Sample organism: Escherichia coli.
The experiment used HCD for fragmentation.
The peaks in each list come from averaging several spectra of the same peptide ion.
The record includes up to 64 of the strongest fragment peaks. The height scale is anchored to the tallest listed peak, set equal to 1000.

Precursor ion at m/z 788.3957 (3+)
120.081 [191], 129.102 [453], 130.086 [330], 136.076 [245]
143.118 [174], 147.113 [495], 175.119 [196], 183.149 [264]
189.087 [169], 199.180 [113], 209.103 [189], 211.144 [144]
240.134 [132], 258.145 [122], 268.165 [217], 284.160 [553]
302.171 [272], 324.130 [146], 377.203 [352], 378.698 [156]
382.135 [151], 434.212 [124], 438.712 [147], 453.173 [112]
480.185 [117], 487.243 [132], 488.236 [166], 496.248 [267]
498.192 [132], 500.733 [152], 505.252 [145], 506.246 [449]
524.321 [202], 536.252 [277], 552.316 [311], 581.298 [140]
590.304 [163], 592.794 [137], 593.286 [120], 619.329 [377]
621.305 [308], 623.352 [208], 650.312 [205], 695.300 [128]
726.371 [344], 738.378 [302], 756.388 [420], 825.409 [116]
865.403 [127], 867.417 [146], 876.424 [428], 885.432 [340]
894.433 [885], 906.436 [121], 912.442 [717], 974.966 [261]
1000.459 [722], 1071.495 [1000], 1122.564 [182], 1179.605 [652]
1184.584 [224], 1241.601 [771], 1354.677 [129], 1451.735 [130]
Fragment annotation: y1-H2O 129.10; y1-NH3 130.09; y1 147.11; internal-PL-CO 183.15; b2 189.09; internal-HA 209.10; internal-PL 211.14; y2-H2O 258.15; internal-PLG 268.17; b3-H2O 284.16; b3 302.17; internal-HAD 324.13; y3 377.20; y6^2 378.70; internal-DEH 382.14; y7-H2O^2 434.21; internal-ADEH 453.17; y4-H2O 488.24; b10-H2O^2 496.25; y8^2 500.73; b10^2 505.25; y4 506.25; a5 524.32; y9^2 536.25; b5 552.32; b12-H2O^2 581.30; b12^2 590.30; y10^2 592.79; y10^2 iso1 593.29; y5 619.33; y11^2 621.31; b6 623.35; y13^2 726.37; b7 738.38; y6 756.39; b8 825.41; y7-H2O 867.42; y7 885.43; b9-H2O 894.43; y17^2 906.44; b9 912.44; y18^2 974.97; y8 1000.46; y9 1071.50; b12 1179.61; y10 1184.58; y11 1241.60; y12 1354.68; y13 1451.74
Possible sequences:
1. TSLLHADSSPLGLADEHIETEK - confident, 99%
PTMs: none; Molecular formula: C101H163N27O38; Calculated monoisotopic mass: 2362.1652 Da; Order taken from the database: T1-S2, T20-E21